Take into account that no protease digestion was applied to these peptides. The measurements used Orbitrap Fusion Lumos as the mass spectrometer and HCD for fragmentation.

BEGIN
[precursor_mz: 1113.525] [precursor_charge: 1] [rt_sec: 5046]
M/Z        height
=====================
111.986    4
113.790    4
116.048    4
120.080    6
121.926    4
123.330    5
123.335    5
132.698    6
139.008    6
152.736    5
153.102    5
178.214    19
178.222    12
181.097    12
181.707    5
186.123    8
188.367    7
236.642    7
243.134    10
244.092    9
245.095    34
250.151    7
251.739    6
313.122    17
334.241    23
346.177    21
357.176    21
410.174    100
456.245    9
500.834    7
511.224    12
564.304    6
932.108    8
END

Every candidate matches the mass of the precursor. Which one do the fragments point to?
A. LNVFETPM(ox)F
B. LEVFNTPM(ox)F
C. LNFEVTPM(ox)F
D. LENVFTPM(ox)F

D, LENVFTPM(ox)F.

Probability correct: 99%
Fragment ions: 410.174 is y3, 245.095 is internal PM(ox), 346.177 is y3-CH4SO, 357.176 is b3, 313.122 is y2, 511.224 is y4, 243.134 is b2, 456.245 is b4, 244.092 is internal EN, 120.080 is imm F